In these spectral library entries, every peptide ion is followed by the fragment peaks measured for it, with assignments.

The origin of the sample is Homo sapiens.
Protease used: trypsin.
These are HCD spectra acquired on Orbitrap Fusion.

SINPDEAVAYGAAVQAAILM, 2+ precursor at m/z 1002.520
173.129 [215] = a2 | 175.120 [280] | 187.145 [410] | 200.103 [143] = GAA internal | 201.124 [277] = b2 | 211.145 [138] |
215.139 [249] | 227.176 [148] | 228.135 [140] | 263.144 [250] = y2 | 271.140 [162] = QAA internal | 299.174 [176] = AVQ internal |
315.169 [263] = b3 | 342.131 [134] = PDE internal | 370.209 [159] = AAVQ internal | 390.207 [129] | 400.129 [138] | 413.168 [189] = PDEA internal |
441.245 [131] | 499.199 [165] | 512.235 [135] = PDEAV internal | 569.302 [138] | 612.282 [151] | 613.282 [152] |
626.277 [150] | 630.301 [175] | 661.333 [241] | 679.327 [267] | 682.386 [160] | 709.316 [258] = b7-H2O |
727.328 [186] = b7 | 732.372 [243] | 740.382 [155] | 779.376 [186] | 791.399 [128] | 803.396 [196] |
806.394 [124] | 808.389 [233] = b8-H2O | 826.398 [255] = b8 | 855.418 [273] | 879.427 [169] = b9-H2O | 887.470 [353] |
888.456 [147] | 897.441 [243] = b9 | 902.464 [142] | 916.477 [127] | 934.456 [124] | 938.485 [313] |
945.432 [132] | 984.488 [193] | 1044.553 [176] | 1060.503 [197] = b10 | 1097.506 [804] | 1098.507 [999] |
1150.554 [125] | 1172.605 [270] | 1188.560 [142] = b12 | 1243.612 [222] | 1259.596 [228] = b13 | 1297.621 [123] |
1298.617 [140] | 1301.637 [154] | 1358.655 [148] = b14 | 1395.665 [301]
Probability correct: 99%